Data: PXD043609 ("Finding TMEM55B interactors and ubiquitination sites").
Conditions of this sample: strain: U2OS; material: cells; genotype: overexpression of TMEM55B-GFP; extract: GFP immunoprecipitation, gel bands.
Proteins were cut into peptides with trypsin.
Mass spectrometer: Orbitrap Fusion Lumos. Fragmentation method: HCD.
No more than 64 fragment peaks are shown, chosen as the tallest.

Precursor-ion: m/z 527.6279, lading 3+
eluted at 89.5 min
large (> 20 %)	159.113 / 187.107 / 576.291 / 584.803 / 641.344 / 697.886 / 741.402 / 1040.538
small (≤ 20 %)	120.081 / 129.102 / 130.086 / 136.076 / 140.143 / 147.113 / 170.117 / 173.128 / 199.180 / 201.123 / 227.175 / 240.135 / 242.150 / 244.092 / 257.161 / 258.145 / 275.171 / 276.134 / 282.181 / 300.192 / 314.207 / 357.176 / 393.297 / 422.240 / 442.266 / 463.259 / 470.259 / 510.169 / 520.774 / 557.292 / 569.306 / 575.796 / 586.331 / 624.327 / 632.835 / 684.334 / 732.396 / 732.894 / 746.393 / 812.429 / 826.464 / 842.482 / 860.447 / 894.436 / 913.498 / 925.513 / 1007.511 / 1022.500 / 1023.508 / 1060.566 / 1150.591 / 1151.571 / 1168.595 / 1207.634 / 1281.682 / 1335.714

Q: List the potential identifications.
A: VSLLQDLKDFFQK (confidence 0.99)

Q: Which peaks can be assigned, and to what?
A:
| m/z | ion |
|---|---|
| 120.081 | Imm-F |
| 129.102 | y_1-H2O |
| 130.086 | y_1-NH3 |
| 147.113 | y_1 |
| 159.113 | a_2 |
| 173.128 | int SL-CO |
| 187.107 | b_2 |
| 199.180 | int LL-CO |
| 201.123 | int SL |
| 227.175 | int LL |
| 242.150 | int LQ |
| 244.092 | int QD |
| 257.161 | y_2-H2O |
| 258.145 | y_2-NH3 |
| 275.171 | y_2 |
| 276.134 | int FQ |
| 282.181 | b_3-H2O |
| 300.192 | b_3 |
| 314.207 | int SLL |
| 357.176 | int LQD |
| 422.240 | y_3 |
| 442.266 | int SLLQ |
| 463.259 | y_7++ |
| 470.259 | int LLQD |
| 520.774 | y_8++ |
| 569.306 | y_4 |
| 575.796 | y_9-H2O++ |
| 576.291 | y_9-NH3++ |
| 584.803 | y_9++ |
| 632.835 | y_10-NH3++ |
| 641.344 | y_10++ |
| 684.334 | y_5 |
| 697.886 | y_11++ |
| 732.396 | y_12-H2O++ |
| 732.894 | y_12-NH3++ |
| 741.402 | y_12++ |
| 812.429 | y_6 |
| 925.513 | y_7 |
| 1023.508 | y_8-NH3 |
| 1040.538 | y_8 |
| 1150.591 | y_9-H2O |
| 1151.571 | y_9-NH3 |
| 1168.595 | y_9 |
| 1281.682 | y_10 |

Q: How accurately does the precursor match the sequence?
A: The calculated m/z comes out at 527.6276, for an error of +0.6 ppm.

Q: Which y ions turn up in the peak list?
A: y1, y2, y3, y4, y5, y6, y7, y8, y9, y10, y11 and y12.

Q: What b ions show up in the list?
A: b2 and b3.